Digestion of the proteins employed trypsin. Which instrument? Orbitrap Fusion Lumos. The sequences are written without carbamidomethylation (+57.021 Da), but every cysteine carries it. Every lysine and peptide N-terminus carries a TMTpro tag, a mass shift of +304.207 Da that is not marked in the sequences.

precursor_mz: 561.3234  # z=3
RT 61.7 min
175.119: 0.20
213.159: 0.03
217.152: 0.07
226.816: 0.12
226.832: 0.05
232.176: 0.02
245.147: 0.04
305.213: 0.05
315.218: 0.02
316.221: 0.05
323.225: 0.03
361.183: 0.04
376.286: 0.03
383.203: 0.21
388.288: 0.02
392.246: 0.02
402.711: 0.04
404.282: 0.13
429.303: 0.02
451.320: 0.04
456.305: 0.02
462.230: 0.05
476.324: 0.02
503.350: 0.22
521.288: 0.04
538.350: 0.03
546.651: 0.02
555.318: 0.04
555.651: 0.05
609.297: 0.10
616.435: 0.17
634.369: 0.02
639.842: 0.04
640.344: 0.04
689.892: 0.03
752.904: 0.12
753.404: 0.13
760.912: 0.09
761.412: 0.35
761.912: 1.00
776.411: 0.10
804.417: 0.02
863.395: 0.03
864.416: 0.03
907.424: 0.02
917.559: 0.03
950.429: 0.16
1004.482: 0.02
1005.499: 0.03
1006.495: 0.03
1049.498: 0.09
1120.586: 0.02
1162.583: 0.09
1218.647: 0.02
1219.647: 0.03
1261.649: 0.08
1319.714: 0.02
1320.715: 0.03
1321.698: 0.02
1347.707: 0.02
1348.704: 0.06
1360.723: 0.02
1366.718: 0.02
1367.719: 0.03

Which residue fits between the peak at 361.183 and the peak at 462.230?
Observed 101.047, residue mass 101.048, matched to threonine (T).

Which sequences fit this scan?
VVLVSDRFTGER - secure

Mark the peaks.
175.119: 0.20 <y1>
213.159: 0.03 <n/a>
217.152: 0.07 <n/a>
226.816: 0.12 <n/a>
226.832: 0.05 <n/a>
232.176: 0.02 <n/a>
245.147: 0.04 <n/a>
305.213: 0.05 <whole tag>
315.218: 0.02 <n/a>
316.221: 0.05 <n/a>
323.225: 0.03 <n/a>
361.183: 0.04 <y3>
376.286: 0.03 <a1>
383.203: 0.21 <y6++>
388.288: 0.02 <n/a>
392.246: 0.02 <n/a>
402.711: 0.04 <n/a>
404.282: 0.13 <b1>
429.303: 0.02 <n/a>
451.320: 0.04 <n/a>
456.305: 0.02 <n/a>
462.230: 0.05 <y4>
476.324: 0.02 <n/a>
503.350: 0.22 <b2>
521.288: 0.04 <n/a>
538.350: 0.03 <n/a>
546.651: 0.02 <n/a>
555.318: 0.04 <parent-H2O+++>
555.651: 0.05 <parent-NH3+++>
609.297: 0.10 <y5>
616.435: 0.17 <b3>
634.369: 0.02 <n/a>
639.842: 0.04 <y11++>
640.344: 0.04 <y11++ 13C>
689.892: 0.03 <n/a>
752.904: 0.12 <n/a>
753.404: 0.13 <n/a>
760.912: 0.09 <n/a>
761.412: 0.35 <n/a>
761.912: 1.00 <n/a>
776.411: 0.10 <n/a>
804.417: 0.02 <n/a>
863.395: 0.03 <y7-NH3>
864.416: 0.03 <n/a>
907.424: 0.02 <n/a>
917.559: 0.03 <b6>
950.429: 0.16 <y8-NH3>
1004.482: 0.02 <n/a>
1005.499: 0.03 <n/a>
1006.495: 0.03 <n/a>
1049.498: 0.09 <y9-NH3>
1120.586: 0.02 <n/a>
1162.583: 0.09 <y10-NH3>
1218.647: 0.02 <n/a>
1219.647: 0.03 <n/a>
1261.649: 0.08 <y11-NH3>
1319.714: 0.02 <n/a>
1320.715: 0.03 <n/a>
1321.698: 0.02 <n/a>
1347.707: 0.02 <n/a>
1348.704: 0.06 <n/a>
1360.723: 0.02 <n/a>
1366.718: 0.02 <n/a>
1367.719: 0.03 <n/a>

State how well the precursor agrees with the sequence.
From the calculated m/z, 561.3234, an error of 0.0 ppm follows.

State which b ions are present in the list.
b1, b2, b3 and b6.

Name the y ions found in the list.
y1, y3, y4, y5, y6 and y11.